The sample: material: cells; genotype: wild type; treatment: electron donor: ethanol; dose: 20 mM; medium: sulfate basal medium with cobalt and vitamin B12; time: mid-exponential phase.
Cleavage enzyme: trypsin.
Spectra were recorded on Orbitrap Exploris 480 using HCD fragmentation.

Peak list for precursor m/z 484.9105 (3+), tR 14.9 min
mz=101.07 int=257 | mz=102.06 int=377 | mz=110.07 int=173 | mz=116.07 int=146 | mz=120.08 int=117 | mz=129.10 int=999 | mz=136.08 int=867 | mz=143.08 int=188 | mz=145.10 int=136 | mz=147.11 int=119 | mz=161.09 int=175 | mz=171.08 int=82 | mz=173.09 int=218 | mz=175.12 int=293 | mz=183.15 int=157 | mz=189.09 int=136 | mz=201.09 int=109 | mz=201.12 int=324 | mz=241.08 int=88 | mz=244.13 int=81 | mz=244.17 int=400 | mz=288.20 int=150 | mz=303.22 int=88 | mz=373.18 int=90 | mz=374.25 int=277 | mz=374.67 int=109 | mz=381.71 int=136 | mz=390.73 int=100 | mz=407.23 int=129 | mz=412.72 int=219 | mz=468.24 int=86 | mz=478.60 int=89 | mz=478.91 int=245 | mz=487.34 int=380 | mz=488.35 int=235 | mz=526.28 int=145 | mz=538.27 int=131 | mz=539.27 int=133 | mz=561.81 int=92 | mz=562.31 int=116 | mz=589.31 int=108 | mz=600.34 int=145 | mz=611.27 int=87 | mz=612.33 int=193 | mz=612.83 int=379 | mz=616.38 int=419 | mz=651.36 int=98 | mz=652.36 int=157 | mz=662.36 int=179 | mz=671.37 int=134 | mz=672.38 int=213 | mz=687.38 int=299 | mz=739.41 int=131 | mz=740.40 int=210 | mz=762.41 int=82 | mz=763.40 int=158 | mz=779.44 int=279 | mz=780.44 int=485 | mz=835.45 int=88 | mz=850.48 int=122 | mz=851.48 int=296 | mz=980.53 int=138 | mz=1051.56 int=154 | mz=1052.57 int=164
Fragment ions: 175.12 [y1 +R], 288.20 [y2 +L], 687.38 [y6], 412.72 [y7^2+ +H], 468.24 [y8-H2O^2+], 589.31 [y10-H2O^2+], 241.08 [b2-NH3], 611.27 [b5-H2O], 374.67 [b6-H2O^2+], 101.07 [a1], 478.91 [p-H2O^3+], 102.06 [imm. E], 110.07 [imm. H]
Peptide candidates:
- QEELEHAQAELR (90%)
Formula: C60H97N19O23
Calculated mass: 1451.7005 Da
Mass error: +6.3 ppm
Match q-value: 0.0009
Source protein: Chemotaxis protein (C3Y92_11830, A0A4P6HL56)
Neutral mass: 1451.710 Da
Looks chimeric with: KVTAAEAYELAKR, charge 3, m/z 483.94; its peaks: 303.22 [y2], 374.25 [y3], 487.34 [y4], 616.38 [y5], 671.37 [b7], 779.44 [y6], 850.48 [y7]